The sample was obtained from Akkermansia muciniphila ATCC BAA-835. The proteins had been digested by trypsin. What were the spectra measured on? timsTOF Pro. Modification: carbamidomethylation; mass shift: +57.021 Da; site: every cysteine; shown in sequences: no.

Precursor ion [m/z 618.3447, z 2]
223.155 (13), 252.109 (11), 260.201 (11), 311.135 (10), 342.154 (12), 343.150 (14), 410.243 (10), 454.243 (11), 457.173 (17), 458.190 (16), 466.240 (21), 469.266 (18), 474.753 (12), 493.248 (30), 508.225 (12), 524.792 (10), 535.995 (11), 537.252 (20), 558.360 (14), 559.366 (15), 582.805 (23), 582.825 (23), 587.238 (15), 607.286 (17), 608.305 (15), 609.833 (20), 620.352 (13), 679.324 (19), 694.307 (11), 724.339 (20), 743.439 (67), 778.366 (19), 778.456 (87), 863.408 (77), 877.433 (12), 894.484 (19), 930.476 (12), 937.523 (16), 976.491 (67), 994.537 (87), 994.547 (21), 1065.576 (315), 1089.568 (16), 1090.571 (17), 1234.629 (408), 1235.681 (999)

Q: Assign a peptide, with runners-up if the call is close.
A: {"AVAGGHNAQGILK": "confident, 99%"}

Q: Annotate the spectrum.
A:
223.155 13 ?
252.109 11 GGH internal
260.201 11 y2
311.135 10 ?
342.154 12 ?
343.150 14 ?
410.243 10 ?
454.243 11 ?
457.173 17 ?
458.190 16 ?
466.240 21 ?
469.266 18 y9^2
474.753 12 ?
493.248 30 b6
508.225 12 ?
524.792 10 ?
535.995 11 ?
537.252 20 ?
558.360 14 y5
559.366 15 ?
582.805 23 ?
582.825 23 y12^2
587.238 15 ?
607.286 17 b7
608.305 15 ?
609.833 20 prec-NH3^2
620.352 13 ?
679.324 19 ?
694.307 11 ?
724.339 20 ?
743.439 67 y7
778.366 19 ?
778.456 87 ?
863.408 77 b10
877.433 12 ?
894.484 19 ?
930.476 12 ?
937.523 16 y9
976.491 67 b11
994.537 87 ?
994.547 21 y10
1065.576 315 y11
1089.568 16 b12
1090.571 17 b12 isotope
1234.629 408 ?
1235.681 999 prec

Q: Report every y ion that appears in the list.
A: y2, y5, y7, y9, y10, y11 and y12.